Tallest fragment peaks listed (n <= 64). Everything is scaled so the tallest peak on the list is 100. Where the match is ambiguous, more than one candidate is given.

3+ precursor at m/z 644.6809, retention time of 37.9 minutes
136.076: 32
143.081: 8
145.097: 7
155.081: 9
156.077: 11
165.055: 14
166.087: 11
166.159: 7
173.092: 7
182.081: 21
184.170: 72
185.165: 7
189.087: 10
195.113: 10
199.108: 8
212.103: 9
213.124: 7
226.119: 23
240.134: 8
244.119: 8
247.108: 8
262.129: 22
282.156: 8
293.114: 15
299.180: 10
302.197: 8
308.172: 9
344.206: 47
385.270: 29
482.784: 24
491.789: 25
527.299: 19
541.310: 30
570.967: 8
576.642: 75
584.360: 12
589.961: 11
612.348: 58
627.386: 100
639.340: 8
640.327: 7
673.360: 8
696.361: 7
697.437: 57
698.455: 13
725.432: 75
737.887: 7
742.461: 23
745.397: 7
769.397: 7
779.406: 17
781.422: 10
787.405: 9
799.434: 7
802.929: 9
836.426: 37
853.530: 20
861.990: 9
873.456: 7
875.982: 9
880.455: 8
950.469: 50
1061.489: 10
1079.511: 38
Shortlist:
1) AARLEALKENGGARLAEY - 99%
Mods: none; Formula: C83H138N26O27; Precursor mass error: -0.8 ppm; Bonds covered: 10 of 17; Protein's organism: Homo sapiens; Measured neutral mass: 1931.021 Da; Order not shown by the fragments: L4-E5, G12-E17
What each peak is:
136.076: 32 (imm(Y))
143.081: 8 (b2)
145.097: 7 (unknown)
155.081: 9 (unknown)
156.077: 11 (unknown)
165.055: 14 (unknown)
166.087: 11 (unknown)
166.159: 7 (unknown)
173.092: 7 (unknown)
182.081: 21 (y1)
184.170: 72 (unknown)
185.165: 7 (unknown)
189.087: 10 (unknown)
195.113: 10 (unknown)
199.108: 8 (unknown)
212.103: 9 (unknown)
213.124: 7 (unknown)
226.119: 23 (unknown)
240.134: 8 (unknown)
244.119: 8 (unknown)
247.108: 8 (unknown)
262.129: 22 (unknown)
282.156: 8 (b3-17)
293.114: 15 (y2-18)
299.180: 10 (b3)
302.197: 8 (unknown)
308.172: 9 (unknown)
344.206: 47 (unknown)
385.270: 29 (unknown)
482.784: 24 (b9-18^2)
491.789: 25 (b9^2)
527.299: 19 (unknown)
541.310: 30 (b5)
570.967: 8 (unknown)
576.642: 75 (unknown)
584.360: 12 (unknown)
589.961: 11 (unknown)
612.348: 58 (b6)
627.386: 100 (unknown)
639.340: 8 (unknown)
640.327: 7 (unknown)
673.360: 8 (unknown)
696.361: 7 (y13^2)
697.437: 57 (a7)
698.455: 13 (unknown)
725.432: 75 (b7)
737.887: 7 (unknown)
742.461: 23 (unknown)
745.397: 7 (unknown)
769.397: 7 (unknown)
779.406: 17 (y7)
781.422: 10 (unknown)
787.405: 9 (unknown)
799.434: 7 (unknown)
802.929: 9 (unknown)
836.426: 37 (y8)
853.530: 20 (b8)
861.990: 9 (unknown)
873.456: 7 (unknown)
875.982: 9 (b17^2)
880.455: 8 (unknown)
950.469: 50 (y9)
1061.489: 10 (y10-18)
1079.511: 38 (y10)

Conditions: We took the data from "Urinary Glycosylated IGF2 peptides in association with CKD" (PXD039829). Sampled organism(s): Homo sapiens. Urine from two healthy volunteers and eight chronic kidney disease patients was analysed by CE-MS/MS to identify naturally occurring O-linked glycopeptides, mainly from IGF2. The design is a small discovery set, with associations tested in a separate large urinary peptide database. Sample details: material: urine; method: CE-MS/MS, Orbitrap Velos, positive mode, HCD. The peptides were not produced by a protease digestion step.